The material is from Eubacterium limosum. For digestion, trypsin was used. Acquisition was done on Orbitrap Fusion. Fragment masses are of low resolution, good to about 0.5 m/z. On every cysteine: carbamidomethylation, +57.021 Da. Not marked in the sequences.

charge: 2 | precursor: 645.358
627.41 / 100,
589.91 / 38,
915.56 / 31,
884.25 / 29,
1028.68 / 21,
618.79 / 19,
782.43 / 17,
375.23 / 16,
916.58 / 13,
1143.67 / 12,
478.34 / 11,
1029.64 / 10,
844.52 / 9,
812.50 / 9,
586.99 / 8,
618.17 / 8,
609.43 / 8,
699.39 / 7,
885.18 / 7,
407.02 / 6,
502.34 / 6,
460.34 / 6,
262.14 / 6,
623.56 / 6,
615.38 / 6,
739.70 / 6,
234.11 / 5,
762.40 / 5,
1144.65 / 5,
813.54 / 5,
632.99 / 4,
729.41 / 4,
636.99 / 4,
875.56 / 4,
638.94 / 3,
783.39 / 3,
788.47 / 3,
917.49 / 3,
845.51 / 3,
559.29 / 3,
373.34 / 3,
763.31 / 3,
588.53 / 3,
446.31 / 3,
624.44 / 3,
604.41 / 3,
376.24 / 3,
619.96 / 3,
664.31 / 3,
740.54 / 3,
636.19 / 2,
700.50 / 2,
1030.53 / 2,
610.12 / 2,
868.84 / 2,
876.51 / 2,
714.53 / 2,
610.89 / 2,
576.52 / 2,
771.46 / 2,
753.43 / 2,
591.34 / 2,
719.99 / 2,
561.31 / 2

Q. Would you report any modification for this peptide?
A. The answer is no.

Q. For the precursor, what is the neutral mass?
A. Neutral mass: 1288.701 Da; formula: (m/z − 1.00728) × 2.

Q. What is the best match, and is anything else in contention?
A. NFIADQVELIK, high

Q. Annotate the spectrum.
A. 373.34 y3, 502.34 y4, 729.41 y6, 844.52 y7, 915.56 y8, 1028.68 y9, 588.53 y10^2, 262.14 b2, 375.23 b3, 446.31 b4, 561.31 b5, 788.47 b7, 917.49 b8, 1030.53 b9, 1143.67 b10, 771.46 b7-NH3, 234.11 a2, 376.24 b3 isotope, 845.51 y7 isotope, 916.58 y8 isotope, 1029.64 y9 isotope, 1144.65 b10 isotope

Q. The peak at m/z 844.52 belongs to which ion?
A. The m/z 844.52 peak is y7, meaning the last 7 residues (DQVELIK), charge 1+.

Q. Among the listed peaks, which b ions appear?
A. b2, b3, b4, b5, b7, b8, b9 and b10.